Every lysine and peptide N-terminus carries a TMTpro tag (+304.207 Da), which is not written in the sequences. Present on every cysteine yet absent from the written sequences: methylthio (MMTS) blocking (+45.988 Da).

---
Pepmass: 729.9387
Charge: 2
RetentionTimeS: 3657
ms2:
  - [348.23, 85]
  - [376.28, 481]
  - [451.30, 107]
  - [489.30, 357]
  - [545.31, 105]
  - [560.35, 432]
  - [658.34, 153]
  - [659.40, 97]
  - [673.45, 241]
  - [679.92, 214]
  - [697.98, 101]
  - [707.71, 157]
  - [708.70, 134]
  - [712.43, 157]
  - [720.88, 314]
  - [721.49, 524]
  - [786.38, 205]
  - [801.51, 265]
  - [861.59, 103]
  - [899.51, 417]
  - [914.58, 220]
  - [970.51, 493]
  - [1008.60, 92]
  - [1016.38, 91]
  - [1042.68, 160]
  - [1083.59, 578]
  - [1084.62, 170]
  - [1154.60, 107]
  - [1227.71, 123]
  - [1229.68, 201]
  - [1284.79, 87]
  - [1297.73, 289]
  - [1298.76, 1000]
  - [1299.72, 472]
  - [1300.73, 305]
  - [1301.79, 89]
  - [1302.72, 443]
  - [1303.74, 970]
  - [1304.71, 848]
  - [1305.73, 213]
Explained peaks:
545.31  y(4)
658.34  y(5) +L
786.38  y(6) +Q
899.51  y(7) +L
970.51  y(8) +A
1083.59  y(9) +L
376.28  b(1) +A
489.30  b(2) +L
560.35  b(3) +A
673.45  b(4) +L
801.51  b(5) +Q
914.58  b(6) +L
1042.68  b(7) +Q
1284.79  b(9) +NQ
348.23  a(1)
720.88  p-H2O^2+
1084.62  y(9) isotope
Candidates, best first:
1. ALALQLQNQR (high, 99%)
Modified residues: only the fixed ones | Calculated monoisotopic mass: 1457.8639 Da | Precursor error: -0.7 ppm | Bonds covered: 8 of 9 | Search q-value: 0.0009 | Order taken from the database: N8-Q9

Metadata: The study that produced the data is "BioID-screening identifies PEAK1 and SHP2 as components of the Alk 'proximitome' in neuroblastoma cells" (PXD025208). The sample was obtained from Homo sapiens. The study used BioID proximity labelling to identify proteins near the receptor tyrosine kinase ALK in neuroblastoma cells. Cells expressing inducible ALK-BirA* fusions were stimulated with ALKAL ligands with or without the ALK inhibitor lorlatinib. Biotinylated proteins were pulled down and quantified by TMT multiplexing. The sample: strain: neuroblastoma cell line expressing inducible ALK-BirA*; material: cells; extract: streptavidin pull-down of biotinylated proteins. Enzyme used for proteolysis: trypsin. Acquisition: CID on Orbitrap Fusion Lumos. Expect fragment mass errors of up to 0.5 m/z.